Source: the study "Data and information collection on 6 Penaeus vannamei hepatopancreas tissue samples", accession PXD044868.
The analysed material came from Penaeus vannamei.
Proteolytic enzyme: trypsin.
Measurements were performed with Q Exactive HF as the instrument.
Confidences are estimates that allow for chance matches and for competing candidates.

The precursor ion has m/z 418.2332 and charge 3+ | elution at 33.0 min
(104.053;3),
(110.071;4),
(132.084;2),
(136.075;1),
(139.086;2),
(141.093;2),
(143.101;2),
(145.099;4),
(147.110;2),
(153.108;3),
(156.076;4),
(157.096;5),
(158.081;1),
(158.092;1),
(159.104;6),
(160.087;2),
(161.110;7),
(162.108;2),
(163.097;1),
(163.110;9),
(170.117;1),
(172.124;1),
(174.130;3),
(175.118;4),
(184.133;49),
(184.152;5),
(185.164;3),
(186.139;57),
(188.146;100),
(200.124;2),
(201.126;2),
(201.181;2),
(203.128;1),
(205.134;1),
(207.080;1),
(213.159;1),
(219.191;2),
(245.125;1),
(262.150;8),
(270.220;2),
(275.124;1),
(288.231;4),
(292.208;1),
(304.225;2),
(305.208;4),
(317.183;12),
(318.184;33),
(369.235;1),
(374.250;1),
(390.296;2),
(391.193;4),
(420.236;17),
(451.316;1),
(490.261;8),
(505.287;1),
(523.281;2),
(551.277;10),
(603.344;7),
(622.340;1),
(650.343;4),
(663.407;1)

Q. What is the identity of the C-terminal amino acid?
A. The residue is arginine (R).

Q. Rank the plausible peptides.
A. (+304.21)-DMVIVESR
How sure: 0.99

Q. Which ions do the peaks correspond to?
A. y1 = 175.118 | y2 = 262.150 | y3 = 391.193 | y4 = 490.261 | y5 = 603.344 | b1 = 420.236 | b2 = 551.277 | b3 = 650.343 | y1-NH3 = 158.092 | y2-NH3 = 245.125 | a2 = 523.281 | imm. M = 104.053

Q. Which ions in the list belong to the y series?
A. y1, y2, y3, y4 and y5.

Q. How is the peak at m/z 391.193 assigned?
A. Ion: y3. m/z: 391.193. Corresponds to the last 3 residues (ESR), charge 1+.

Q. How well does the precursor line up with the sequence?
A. From the calculated m/z, 418.2339, an error of -1.8 ppm follows.